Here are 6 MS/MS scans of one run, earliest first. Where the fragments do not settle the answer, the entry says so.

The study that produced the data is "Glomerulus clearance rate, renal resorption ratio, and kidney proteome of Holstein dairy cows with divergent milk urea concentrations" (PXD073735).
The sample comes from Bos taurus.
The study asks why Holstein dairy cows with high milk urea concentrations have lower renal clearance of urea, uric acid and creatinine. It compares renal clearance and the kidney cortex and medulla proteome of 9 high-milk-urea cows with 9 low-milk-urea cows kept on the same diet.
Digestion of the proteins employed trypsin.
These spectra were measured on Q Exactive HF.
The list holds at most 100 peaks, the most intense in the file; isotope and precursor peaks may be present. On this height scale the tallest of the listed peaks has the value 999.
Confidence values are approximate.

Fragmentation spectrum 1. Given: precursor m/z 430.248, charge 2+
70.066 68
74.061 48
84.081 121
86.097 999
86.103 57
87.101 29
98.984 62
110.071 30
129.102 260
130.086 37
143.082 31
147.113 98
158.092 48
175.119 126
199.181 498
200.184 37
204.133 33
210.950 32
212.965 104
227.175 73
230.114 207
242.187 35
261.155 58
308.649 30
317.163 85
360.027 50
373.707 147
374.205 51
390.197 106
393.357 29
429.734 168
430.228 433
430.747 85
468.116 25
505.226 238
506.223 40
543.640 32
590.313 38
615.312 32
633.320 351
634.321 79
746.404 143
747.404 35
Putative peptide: ILKDEGGK, 0.99
Calculated monoisotopic mass: 858.4811 Da; Backbone bonds with an ion: 7 of 7; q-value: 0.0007
Fragment assignments: 147.113 is y1, 204.133 is y2, 261.155 is y3, 390.197 is y4, 505.226 is y5, 633.320 is y6, 317.163 is y6++, 746.404 is y7, 373.707 is y7++, 227.175 is b2, 129.102 is y1-H2O, 130.086 is y1-NH3, 615.312 is y6-H2O, 308.649 is y6-NH3++, 199.181 is a2, 242.187 is int LK, 84.081 is K-NH3 immonium, 86.097 is L/I immonium, 87.101 is L/I immonium isotope, 200.184 is a2 isotope, 374.205 is y7++ isotope, 634.321 is y6 isotope, 747.404 is y7 isotope

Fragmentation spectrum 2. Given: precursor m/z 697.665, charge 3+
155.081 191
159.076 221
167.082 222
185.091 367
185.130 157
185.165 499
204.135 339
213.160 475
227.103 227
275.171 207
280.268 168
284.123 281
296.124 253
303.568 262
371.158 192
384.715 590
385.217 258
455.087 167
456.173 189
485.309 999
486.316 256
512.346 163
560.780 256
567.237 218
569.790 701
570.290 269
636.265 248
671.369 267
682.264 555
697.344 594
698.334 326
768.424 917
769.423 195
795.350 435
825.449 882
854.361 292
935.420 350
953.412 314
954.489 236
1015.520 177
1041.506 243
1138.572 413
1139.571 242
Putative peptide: GTPEGPDADLPSEGPGEPLAGK, 0.90
Calculated monoisotopic mass: 2089.9804 Da; Backbone bonds with an ion: 10 of 21; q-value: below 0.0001
Fragment assignments: 204.135 is y2, 275.171 is y3, 485.309 is y5, 671.369 is y7, 768.424 is y8, 384.715 is y8++, 825.449 is y9, 954.489 is y10, 1041.506 is y11, 1138.572 is y12, 569.790 is y12++, 159.076 is b2, 953.412 is b10, 560.780 is y12-H2O++, 636.265 is b7-H2O, 935.420 is b10-H2O, 155.081 is int GP, 167.082 is int PS-H2O, 185.091 is int PS, 185.130 is int LA, 227.103 is int PE, 284.123 is int PEG, 371.158 is int PSEG, 567.237 is int PEGPDA, 385.217 is y8++ isotope, 486.316 is y5 isotope, 570.290 is y12++ isotope, 769.423 is y8 isotope, 1139.571 is y12 isotope

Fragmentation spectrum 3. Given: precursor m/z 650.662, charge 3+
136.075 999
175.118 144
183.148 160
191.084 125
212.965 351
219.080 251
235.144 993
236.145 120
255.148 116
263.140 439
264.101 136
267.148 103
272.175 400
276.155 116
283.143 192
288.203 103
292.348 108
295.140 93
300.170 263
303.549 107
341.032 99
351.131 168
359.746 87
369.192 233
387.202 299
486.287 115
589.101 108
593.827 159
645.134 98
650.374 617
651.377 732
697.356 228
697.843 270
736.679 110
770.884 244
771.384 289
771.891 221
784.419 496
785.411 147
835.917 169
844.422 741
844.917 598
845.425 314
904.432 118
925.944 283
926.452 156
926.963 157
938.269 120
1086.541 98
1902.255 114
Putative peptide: VYFFTQDHKPSNPLEK, 0.90
Calculated monoisotopic mass: 1948.9683 Da; Backbone bonds with an ion: 7 of 15; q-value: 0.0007
Fragment assignments: 276.155 is y2, 486.287 is y4, 784.419 is y7, 697.356 is y12++, 770.884 is y13++, 844.422 is y14++, 925.944 is y15++, 263.140 is b2, 835.917 is y14-NH3++, 235.144 is a2, 136.075 is Y immonium, 236.145 is a2 isotope, 771.384 is y13++ isotope, 771.891 is y13++ 2nd isotope, 844.917 is y14++ isotope, 845.425 is y14++ 2nd isotope, 926.452 is y15++ isotope

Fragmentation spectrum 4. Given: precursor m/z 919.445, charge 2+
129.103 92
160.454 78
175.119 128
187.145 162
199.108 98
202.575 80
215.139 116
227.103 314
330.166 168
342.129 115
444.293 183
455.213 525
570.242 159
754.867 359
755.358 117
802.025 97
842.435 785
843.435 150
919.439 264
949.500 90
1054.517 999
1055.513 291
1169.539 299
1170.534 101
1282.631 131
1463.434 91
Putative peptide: TLDPELDPDPEGDLGVR, 0.99
Calculated monoisotopic mass: 1836.8741 Da; Backbone bonds with an ion: 8 of 16; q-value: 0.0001
Fragment assignments: 175.119 is y1, 444.293 is y4, 842.435 is y8, 1054.517 is y10, 1169.539 is y11, 1282.631 is y12, 754.867 is y14++, 215.139 is b2, 330.166 is b3, 187.145 is a2, 919.439 is prec++, 199.108 is int PE-CO, 227.103 is int PE, 342.129 is int DPE, 455.213 is int LDPE, 843.435 is y8 isotope, 1055.513 is y10 isotope, 1170.534 is y11 isotope

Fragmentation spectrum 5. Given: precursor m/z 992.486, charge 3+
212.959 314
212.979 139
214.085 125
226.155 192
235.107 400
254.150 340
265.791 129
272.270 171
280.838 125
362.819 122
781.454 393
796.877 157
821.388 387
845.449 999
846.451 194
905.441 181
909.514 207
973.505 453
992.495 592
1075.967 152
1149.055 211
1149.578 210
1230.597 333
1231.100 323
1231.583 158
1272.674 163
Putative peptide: DFPGVYSTINAHQWSEAVQPIM(ox)EALR, 0.60
Fragment assignments: 845.449 is y7, 973.505 is y8, 1272.674 is y11, 1149.055 is y20++, 1230.597 is y21++, 781.454 is y7-CH4SO, 909.514 is y8-CH4SO, 235.107 is a2, 254.150 is int PGV, 846.451 is y7 isotope, 1231.100 is y21++ isotope

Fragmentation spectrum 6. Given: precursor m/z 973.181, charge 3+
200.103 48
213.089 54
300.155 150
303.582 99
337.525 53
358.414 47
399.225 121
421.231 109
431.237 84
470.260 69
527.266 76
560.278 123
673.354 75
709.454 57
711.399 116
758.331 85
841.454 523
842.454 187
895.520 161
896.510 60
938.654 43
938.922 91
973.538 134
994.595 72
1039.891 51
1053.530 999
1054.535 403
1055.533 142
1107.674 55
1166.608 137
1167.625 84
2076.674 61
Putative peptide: DALVAQLLAVLSNDEAQLPDPAIEAQGR, 0.90
Calculated monoisotopic mass: 2916.5193 Da; Backbone bonds with an ion: 13 of 27; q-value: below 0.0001
Fragment assignments: 431.237 is y4, 560.278 is y5, 673.354 is y6, 841.454 is y8, 421.231 is y8++, 1053.530 is y10, 527.266 is y10++, 1166.608 is y11, 300.155 is b3, 399.225 is b4, 470.260 is b5, 711.399 is b7, 895.520 is b9, 994.595 is b10, 1107.674 is b11, 200.103 is int AQ, 213.089 is int PD, 842.454 is y8 isotope, 1054.535 is y10 isotope, 1055.533 is y10 2nd isotope